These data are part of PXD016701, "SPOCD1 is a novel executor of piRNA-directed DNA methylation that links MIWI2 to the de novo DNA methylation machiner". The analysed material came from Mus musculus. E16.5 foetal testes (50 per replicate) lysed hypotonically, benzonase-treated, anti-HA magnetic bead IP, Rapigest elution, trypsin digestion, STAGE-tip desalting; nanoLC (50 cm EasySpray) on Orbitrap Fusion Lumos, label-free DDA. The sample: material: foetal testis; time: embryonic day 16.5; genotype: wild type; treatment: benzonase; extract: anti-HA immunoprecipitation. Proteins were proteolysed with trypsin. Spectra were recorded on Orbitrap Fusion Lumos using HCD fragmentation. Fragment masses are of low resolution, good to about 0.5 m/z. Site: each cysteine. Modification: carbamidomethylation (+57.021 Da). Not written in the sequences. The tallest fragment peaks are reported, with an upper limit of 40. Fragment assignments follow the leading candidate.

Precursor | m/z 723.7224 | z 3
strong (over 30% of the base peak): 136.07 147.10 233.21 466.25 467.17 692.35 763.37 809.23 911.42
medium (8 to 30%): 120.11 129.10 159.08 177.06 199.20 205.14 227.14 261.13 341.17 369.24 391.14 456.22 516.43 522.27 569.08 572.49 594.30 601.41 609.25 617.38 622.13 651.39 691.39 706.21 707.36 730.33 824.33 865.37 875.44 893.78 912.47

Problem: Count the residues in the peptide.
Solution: Residue count: 19.

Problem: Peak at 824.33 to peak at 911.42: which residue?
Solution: The distance between the peaks is 87.09, which fits the residue mass of serine (S), 87.03.

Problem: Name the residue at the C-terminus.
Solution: Residue: arginine (R).

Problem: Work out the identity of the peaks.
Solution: 369.24: y3, 466.25: y4, 594.30: y5, 824.33: y7, 911.42: y8, 456.22: y8++, 227.14: b2, 341.17: b3, 617.38: b5, 730.33: b6, 199.20: a2, 136.07: immonium Y, 467.17: y4 isotope, 912.47: y8 isotope

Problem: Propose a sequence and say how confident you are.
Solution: {"LLNYLLDNLSVSTEQPPPR": "secure, 99%"}